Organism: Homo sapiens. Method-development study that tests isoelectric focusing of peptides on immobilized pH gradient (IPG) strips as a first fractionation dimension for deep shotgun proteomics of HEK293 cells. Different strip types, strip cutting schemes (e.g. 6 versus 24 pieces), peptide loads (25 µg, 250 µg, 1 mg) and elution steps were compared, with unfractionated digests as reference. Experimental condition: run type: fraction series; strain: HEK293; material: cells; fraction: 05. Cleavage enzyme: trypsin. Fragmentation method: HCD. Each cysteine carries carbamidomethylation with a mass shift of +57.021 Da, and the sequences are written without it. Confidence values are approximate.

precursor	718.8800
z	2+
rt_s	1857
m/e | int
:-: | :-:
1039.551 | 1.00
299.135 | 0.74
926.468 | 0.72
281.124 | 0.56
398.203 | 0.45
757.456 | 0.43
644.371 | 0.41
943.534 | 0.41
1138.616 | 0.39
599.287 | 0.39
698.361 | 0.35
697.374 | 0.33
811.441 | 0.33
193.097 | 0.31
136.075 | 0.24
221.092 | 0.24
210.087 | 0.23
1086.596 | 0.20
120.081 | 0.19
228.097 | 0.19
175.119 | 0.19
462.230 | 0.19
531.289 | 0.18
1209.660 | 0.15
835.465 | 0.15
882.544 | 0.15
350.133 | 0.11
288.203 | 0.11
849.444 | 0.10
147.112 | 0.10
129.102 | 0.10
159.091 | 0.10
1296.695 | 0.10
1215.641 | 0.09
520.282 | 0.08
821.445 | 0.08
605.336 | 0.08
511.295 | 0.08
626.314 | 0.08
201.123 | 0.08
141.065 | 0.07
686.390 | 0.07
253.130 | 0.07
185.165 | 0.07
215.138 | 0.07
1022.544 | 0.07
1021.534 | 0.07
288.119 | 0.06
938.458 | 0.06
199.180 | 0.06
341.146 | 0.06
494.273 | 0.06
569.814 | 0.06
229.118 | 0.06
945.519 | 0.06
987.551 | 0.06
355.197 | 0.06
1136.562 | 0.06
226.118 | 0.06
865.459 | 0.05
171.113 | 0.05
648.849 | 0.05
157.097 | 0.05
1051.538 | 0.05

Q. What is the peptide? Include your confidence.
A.
1. (+43.01)-PSAVLDLVHSAER [0.99]

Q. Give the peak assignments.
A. 141.065 [b1] | 171.113 [int AV] | 175.119 [y1] | 201.123 [int LD-28] | 210.087 [b2-18] | 228.097 [b2] | 229.118 [int LD] | 281.124 [b3-18] | 288.119 [int SAE] | 299.135 [b3] | 398.203 [b4] | 462.230 [y4] | 520.282 [y9(2+)] | 569.814 [y10(2+)] | 599.287 [y5] | 605.336 [y11(2+)] | 626.314 [b6] | 648.849 [y12(2+)] | 698.361 [y6] | 811.441 [y7] | 926.468 [y8] | 1021.534 [y9-18] | 1022.544 [y9-18+i] | 1039.551 [y9] | 1138.616 [y10] | 1209.660 [y11] | 1296.695 [y12]

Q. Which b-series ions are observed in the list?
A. b1, b2, b3, b4 and b6.

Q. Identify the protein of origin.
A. Cytoplasmic tRNA 2-thiolation protein 1 (CTU1, Q7Z7A3), residues 260 to 272.

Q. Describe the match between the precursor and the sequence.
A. A theoretical m/z of 718.8782 puts the error at +2.4 ppm.